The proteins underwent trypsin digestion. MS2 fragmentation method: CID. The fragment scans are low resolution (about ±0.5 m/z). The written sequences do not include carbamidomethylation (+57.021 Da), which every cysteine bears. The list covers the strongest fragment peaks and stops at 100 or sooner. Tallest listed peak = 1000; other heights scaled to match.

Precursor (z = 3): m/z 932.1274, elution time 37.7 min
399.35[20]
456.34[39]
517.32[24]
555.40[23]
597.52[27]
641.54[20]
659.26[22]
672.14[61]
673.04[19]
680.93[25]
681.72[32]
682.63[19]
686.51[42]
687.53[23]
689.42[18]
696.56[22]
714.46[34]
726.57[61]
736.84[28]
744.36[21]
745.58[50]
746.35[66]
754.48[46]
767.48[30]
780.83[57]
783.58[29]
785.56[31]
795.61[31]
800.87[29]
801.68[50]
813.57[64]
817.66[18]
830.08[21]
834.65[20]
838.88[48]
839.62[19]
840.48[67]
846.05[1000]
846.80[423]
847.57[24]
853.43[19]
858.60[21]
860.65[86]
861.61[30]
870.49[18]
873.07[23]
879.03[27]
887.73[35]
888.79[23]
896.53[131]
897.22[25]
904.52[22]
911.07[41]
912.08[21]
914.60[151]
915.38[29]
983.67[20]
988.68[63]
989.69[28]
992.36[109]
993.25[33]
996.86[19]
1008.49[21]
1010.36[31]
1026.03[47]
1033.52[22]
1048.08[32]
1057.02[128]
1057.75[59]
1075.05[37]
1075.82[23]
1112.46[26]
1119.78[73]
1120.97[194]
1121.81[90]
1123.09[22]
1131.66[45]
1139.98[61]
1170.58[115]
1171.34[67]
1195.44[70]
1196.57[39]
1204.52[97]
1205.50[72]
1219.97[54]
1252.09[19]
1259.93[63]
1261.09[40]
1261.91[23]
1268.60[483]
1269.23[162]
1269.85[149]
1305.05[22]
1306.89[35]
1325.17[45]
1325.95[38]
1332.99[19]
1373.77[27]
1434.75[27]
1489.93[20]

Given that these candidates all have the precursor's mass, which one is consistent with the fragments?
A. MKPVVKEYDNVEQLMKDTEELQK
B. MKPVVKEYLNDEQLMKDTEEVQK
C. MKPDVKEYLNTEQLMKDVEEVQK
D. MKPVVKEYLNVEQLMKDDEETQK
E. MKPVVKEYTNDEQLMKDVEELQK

E, peptide MKPVVKEYTNDEQLMKDVEELQK. Looking at matched b and y ions, we get 16 for A, 9 for B, 8 for C, 10 for D and 19 for E.

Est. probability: 90%
Fragment matches: 517.32 -> y4, 860.65 -> y7, 988.68 -> y8, 1119.78 -> y9, 1489.93 -> y12, 992.36 -> y16++, 1120.97 -> y18++, 1268.60 -> y21++, 846.05 -> y21+++, 456.34 -> b4, 555.40 -> b5, 1434.75 -> b12, 1204.52 -> b20++, 861.61 -> y7 M+1, 989.69 -> y8 M+1